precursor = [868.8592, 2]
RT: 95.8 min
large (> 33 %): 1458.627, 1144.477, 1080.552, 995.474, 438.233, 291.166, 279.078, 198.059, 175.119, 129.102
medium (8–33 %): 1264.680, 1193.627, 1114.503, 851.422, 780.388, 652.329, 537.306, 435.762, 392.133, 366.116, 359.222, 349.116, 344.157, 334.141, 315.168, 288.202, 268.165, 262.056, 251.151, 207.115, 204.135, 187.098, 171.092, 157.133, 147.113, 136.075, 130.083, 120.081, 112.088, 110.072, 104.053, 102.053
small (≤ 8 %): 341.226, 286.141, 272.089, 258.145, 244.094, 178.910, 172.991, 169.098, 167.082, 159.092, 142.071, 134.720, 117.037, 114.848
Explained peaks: imm. M (104.053), imm. F (120.081), y1-H2O (129.102), y1 (147.113), y2 (204.135), int(QD) (244.094), b2 (279.078), y3 (291.166), int(SNL) (315.168), int(SQQ) (344.157), int(M[+15.9949]SN) (349.116), b3 (366.116), y4 (438.233), y5 (537.306), y6 (652.329), y7 (780.388), y9 (995.474), y10 (1144.477), y13 (1458.627)
Ranking:
* MM[+15.9949]SNLC[+45.9877]SQQDVFSGK 85%
* M[+15.9949]MSNLC[+45.9877]SQQDVFSGK 10%
The fragments leave the site open.
Molecular formula: C69H113N19O25S4; Monoisotopic mass: 1735.7038 Da; Precursor error: +0.0 ppm; Explained intensity: 47%; Backbone bonds with an ion: 11 of 14; Residues the ladder does not order: M1-M2, N4-L5, S7-Q8

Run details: The sample under study is from Gallus gallus. Experimental condition: strain: specific-pathogen-free White Leghorn; material: spleen; time: 4 days post-infection. Cleavage enzyme: trypsin. Instrument of acquisition: Q Exactive.